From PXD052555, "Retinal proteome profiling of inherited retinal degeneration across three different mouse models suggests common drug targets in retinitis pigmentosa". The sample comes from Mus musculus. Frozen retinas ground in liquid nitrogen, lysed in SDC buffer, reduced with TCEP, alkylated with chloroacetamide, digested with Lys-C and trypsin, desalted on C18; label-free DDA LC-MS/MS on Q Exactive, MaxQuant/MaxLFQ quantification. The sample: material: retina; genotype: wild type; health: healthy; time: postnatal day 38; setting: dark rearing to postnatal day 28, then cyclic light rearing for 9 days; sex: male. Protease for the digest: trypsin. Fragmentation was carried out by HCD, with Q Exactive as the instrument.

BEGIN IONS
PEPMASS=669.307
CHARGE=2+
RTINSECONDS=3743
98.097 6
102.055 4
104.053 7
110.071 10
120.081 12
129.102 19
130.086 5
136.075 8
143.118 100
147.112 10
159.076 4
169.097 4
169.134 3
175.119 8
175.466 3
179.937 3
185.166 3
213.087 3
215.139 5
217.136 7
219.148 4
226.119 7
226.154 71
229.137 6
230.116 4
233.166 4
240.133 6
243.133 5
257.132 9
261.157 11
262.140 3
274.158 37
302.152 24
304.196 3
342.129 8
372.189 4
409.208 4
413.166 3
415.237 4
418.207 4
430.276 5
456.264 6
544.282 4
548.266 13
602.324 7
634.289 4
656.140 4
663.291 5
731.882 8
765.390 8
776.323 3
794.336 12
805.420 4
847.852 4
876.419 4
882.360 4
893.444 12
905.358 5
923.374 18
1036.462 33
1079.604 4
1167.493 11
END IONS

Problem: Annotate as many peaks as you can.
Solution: 147.112 [y1 +K]; 261.157 [y2 +N]; 548.266 [y5 +GTE]; 663.291 [y6 +D]; 794.336 [y7 +M]; 923.374 [y8 +E]; 1036.462 [y9 +I]; 1167.493 [y10 +M]; 302.152 [b2 +[Carbamidomethyl]-LM]; 415.237 [b3 +I]; 544.282 [b4 +E]; 129.102 [y1-H2O]; 130.086 [y1-NH3]; 372.189 [y3-H2O]; 776.323 [y7-H2O]; 905.358 [y8-H2O]; 143.118 [a1]; 274.158 [a2]; 159.076 [GT internal]; 215.139 [IE-CO internal]; 243.133 [IE internal]; 102.055 [imm. E]; 104.053 [imm. M]

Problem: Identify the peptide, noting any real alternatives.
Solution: [Carbamidomethyl]-LMIEMDGTENK
Certainty: 85%
Other candidates: other, 15%

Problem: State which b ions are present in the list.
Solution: b2, b3 and b4.

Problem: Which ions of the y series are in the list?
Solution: y1, y2, y5, y6, y7, y8, y9 and y10.

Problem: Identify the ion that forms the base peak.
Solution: The ion observed at m/z 143.118 is a1. It represents the first residue (L), charge 1+, minus CO.

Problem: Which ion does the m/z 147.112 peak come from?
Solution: m/z: 147.112 | Ion: y1 | Description: the last residue (K), charge 1+